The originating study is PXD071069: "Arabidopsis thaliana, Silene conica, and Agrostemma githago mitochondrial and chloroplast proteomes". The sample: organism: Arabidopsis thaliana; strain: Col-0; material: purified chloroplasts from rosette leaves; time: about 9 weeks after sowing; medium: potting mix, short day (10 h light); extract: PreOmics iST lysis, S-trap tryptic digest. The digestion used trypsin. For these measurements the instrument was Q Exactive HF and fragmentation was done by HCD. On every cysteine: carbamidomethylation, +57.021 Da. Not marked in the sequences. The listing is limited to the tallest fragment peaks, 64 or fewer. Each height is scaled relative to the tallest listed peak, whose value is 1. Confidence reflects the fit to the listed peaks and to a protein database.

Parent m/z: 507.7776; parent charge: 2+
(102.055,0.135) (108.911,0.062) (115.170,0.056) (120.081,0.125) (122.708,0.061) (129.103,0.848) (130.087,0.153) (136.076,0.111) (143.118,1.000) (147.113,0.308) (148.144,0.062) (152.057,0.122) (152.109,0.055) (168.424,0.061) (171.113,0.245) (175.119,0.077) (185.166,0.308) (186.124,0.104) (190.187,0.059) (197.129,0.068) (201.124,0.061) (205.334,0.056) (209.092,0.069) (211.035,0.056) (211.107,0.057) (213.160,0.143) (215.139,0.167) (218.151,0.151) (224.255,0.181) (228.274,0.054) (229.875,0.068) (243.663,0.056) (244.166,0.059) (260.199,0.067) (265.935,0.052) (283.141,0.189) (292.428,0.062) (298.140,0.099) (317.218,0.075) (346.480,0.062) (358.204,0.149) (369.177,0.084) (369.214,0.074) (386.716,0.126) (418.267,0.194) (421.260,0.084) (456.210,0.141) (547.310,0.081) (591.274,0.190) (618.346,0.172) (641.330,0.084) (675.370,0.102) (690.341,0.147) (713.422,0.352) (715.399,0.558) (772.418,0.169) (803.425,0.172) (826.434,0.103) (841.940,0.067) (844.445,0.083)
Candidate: GLEPAEASIK
Match confidence: high, 99%
Mods: none; Molecular formula: C44H75N11O16; Calculated mass: 1013.5393 Da; Precursor error: +1.3 ppm; Intensity explained: 49%; Measured neutral mass: 1013.541 Da; Residues whose order the peaks leave open: G1-L2, A7-S8
Identified fragments: y1 +K 147.113 | y2 +I 260.199 | y4 +AS 418.267 | y5 +E 547.310 | y6 +A 618.346 | y7 +P 715.399 | y7 2+ 358.204 | y8 +E 844.445 | b2 +GL 171.113 | y1-H2O 129.103 | y1-NH3 130.087 | y8-H2O 826.434 | a2 143.118 | int. EPA 298.140 | int. PAEA 369.177 | int. PAEAS 456.210 | imm E 102.055